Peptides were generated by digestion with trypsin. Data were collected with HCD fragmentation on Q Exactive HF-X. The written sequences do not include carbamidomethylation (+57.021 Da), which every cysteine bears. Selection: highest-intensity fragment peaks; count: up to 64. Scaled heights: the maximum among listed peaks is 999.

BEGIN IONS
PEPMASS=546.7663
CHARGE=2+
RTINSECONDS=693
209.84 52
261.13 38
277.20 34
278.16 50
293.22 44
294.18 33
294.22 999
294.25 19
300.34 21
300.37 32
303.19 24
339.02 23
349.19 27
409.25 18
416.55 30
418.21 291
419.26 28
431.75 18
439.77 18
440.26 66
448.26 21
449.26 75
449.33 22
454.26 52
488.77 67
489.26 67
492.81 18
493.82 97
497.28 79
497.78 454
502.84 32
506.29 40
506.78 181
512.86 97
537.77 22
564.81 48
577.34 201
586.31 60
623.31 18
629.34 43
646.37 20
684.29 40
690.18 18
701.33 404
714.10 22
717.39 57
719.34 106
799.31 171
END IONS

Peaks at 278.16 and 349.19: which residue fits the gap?
A difference of 71.03 is observed; it matches alanine (A), residue mass 71.04.

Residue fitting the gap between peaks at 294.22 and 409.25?
Gap of 115.03 observed, consistent with residue mass 115.03 for aspartate (D).

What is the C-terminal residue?
That is arginine (R).

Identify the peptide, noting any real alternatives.
DR[Label:13C(6)]AS[Phospho]PADLR[Label:13C(6)], probability 0.99

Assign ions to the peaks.
y2 = 294.22; y3 = 409.25; y5 = 577.34; y8 2+ = 489.26; b2 = 278.16; b3 = 349.19; b6 = 684.29; b7 = 799.31; y2-NH3 = 277.20; y6-H3PO4 = 646.37; y7-H3PO4 = 717.39; y8-H3PO4 2+ = 440.26; b2-NH3 = 261.13; b4-H3PO4 = 418.21; b6-H3PO4 = 586.31; b7-H3PO4 = 701.33; precursor-H3PO4 2+ = 497.78; precursor-H2O 2+ = 537.77

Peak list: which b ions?
b2, b3, b6 and b7.

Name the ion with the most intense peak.
The identity of the m/z 294.22 peak is y2: the last 2 residues (LR), charge 1+.